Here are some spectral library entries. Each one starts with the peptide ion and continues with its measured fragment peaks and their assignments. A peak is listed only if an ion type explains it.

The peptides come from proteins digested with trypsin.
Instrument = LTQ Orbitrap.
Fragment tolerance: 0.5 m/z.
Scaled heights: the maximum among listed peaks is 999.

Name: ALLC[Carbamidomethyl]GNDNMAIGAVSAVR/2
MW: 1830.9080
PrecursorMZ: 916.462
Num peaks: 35
345.14 105 y3
432.22 467 y4
433.25 102 y4 M+1
531.28 254 y5
532.28 55 y5 M+1
602.32 100 y6
659.32 999 y7
660.26 266 y7 M+1
767.76 265 y15^2+
772.33 286 y8
773.36 102 y8 M+1
824.50 370 y16^2+
841.27 52 b8-NH3
843.39 270 y9
844.44 112 y9 M+1
858.17 30 b8
974.51 82 y10
989.07 113 b9
1042.17 41 b10-H2O
1043.24 159 b10-NH3
1044.19 77 b10-NH3 M+1
1060.09 128 b10
1061.21 57 b10 M+1
1088.49 105 y11
1089.52 41 y11 M+1
1173.21 439 b11
1174.23 209 b11 M+1
1203.39 65 y12
1204.43 37 y12 M+1
1230.37 32 b12
1374.39 128 y14
1375.42 104 y14 M+1
1382.39 56 b14-H2O
1400.32 312 b14
1401.25 205 b14 M+1
Certainty: 99%

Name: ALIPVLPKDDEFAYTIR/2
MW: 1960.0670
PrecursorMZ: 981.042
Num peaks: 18
494.18 58 b5
495.10 15 b5 M+1
607.18 37 b6
608.31 17 b6 M+1
677.72 36 y11^2+
734.58 50 y12^2+
770.33 22 y6
771.38 11 y6 M+1
832.61 999 b8 or y14^2+
888.84 38 y15^2+
899.29 37 y7
900.43 17 y7 M+1
1014.37 23 y8
1015.44 11 y8 M+1
1354.40 339 y11
1355.45 255 y11 M+1
1467.45 40 y12
1468.45 32 y12 M+1
Certainty: 99%

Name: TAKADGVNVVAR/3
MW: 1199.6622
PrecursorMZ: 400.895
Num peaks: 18
157.07 172 y1-H2O
174.99 75 y1
246.07 359 y2
279.64 522 y5^2+
301.05 65 b3
322.10 228 b7^2+
345.16 999 y3
379.28 378 b8^2+
428.82 926 b9^2+
444.32 302 y4
445.35 57 y4 M+1
513.69 54 b11^2+
558.28 383 y5
559.35 93 y5 M+1
643.18 366 b7
644.18 138 b7 M+1
757.23 175 b8
758.31 87 b8 M+1
Certainty: 99%

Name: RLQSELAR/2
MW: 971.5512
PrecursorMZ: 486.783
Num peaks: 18
158.06 27 y1-NH3
174.96 111 y1
229.13 23 y2-NH3
359.15 203 y3
360.22 36 y3 M+1
398.18 25 b3
478.09 999 precursor-H2O^2+
575.24 34 y5
614.23 283 b5
615.24 93 b5 M+1
686.30 21 y6-NH3
703.29 42 y6
727.27 127 b6
728.33 61 b6 M+1
770.39 63 a7
798.33 252 b7
816.28 99 y7
817.28 44 y7 M+1
Certainty: 99%

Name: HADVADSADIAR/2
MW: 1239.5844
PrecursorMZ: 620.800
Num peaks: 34
181.09 36 a2
209.01 308 b2
306.10 204 b3-H2O
324.00 145 b3
359.14 291 y3
360.18 36 y3 M+1
395.18 49 a4
423.08 282 b4
424.22 53 b4 M+1
494.10 230 b5
495.09 46 b5 M+1
545.14 54 y5
581.13 87 a6
609.18 306 b6
611.66 999 precursor-H2O^2+
632.25 395 y6
633.19 116 y6 M+1
696.12 249 b7
697.19 95 b7 M+1
747.21 268 y7
748.37 66 y7 M+1
767.17 188 b8
768.27 88 b8 M+1
818.29 612 y8
819.28 211 y8 M+1
882.10 186 b9
883.17 104 b9 M+1
917.34 256 y9
918.36 117 y9 M+1
995.27 45 b10
1032.33 714 y10
1033.34 327 y10 M+1
1103.32 209 y11
1104.36 90 y11 M+1
Certainty: 99%